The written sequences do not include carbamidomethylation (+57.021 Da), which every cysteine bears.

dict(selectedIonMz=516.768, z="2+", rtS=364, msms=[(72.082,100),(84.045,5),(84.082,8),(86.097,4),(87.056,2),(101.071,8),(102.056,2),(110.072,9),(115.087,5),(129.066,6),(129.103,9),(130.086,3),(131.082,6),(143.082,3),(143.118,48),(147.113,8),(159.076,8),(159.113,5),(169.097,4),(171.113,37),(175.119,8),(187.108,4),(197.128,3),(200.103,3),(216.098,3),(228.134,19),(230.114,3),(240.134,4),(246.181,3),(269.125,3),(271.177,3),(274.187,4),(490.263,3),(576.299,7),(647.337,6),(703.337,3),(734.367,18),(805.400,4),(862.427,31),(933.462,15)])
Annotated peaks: 147.113: y1 | 246.181: y2 | 576.299: y5 | 647.337: y6 | 734.367: y7 | 805.400: y8 | 862.427: y9 | 933.462: y10 | 171.113: b2 | 228.134: b3 | 129.103: y1-H2O | 130.086: y1-NH3 | 143.118: a2 | 101.071: AG-CO internal | 129.066: AG internal | 131.082: AS-CO internal | 159.076: AS internal | 200.103: AGA internal | 216.098: GAS internal | 230.114: ASA internal | 72.082: Imm-V | 84.045: Imm-E-H2O | 84.082: Imm-K-NH3 | 87.056: Imm-N | 102.056: Imm-E
Rank 1: VAGASASNEVK
Match confidence: very strong
Elemental formula: C42H73N13O17; Calculated mass: 1031.5247 Da; Matched intensity: 85%; Bond coverage: 8 of 10; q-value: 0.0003; Source protein: Uncharacterized protein (MXAN_0816, Q1DE44); Taxon: Myxococcus xanthus; Neutral mass: 1031.521 Da; Residues whose order the peaks leave open: S7-E9

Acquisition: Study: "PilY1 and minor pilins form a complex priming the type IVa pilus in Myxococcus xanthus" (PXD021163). The sample material stems from Myxococcus xanthus DK 1622. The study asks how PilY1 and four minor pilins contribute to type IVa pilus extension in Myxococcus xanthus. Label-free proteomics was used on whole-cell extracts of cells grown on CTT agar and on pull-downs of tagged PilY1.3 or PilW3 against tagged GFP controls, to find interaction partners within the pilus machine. Sample details: strain: DK1622 derivative. Digested with trypsin. Run on Q Exactive.